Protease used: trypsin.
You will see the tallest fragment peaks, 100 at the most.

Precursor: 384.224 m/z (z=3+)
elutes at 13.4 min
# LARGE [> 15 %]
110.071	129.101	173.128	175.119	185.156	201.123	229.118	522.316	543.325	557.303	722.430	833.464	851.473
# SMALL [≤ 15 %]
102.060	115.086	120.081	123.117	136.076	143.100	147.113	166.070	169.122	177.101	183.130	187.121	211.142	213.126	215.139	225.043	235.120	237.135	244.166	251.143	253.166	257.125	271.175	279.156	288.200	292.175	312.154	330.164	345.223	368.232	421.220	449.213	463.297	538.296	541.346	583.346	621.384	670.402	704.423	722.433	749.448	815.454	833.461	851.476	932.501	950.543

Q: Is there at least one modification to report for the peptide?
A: No reportable modification.

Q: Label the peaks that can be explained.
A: 175.119 y1 +R; 288.200 y2 +I; 522.316 y4 +HP; 621.384 y5 +V; 722.430 y6 +T; 851.473 y7 +E; 950.543 y8 +V; 201.123 b2 +SL; 271.175 y2-NH3; 368.232 y3-NH3; 704.423 y6-H2O; 833.464 y7-H2O; 173.128 a2; 211.142 int. PI; 229.118 int. VE; 235.120 int. HP; 237.135 int. VH; 312.154 int. VET-H2O; 330.164 int. VET; 110.071 imm. H

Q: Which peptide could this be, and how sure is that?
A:
1. SLVETVHPIR - firm

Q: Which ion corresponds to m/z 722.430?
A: That's y6 at m/z 722.430, in other words the last 6 residues (TVHPIR), charge 1+.

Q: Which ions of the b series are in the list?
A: b2.

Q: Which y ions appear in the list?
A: y1, y2, y4, y5, y6, y7 and y8.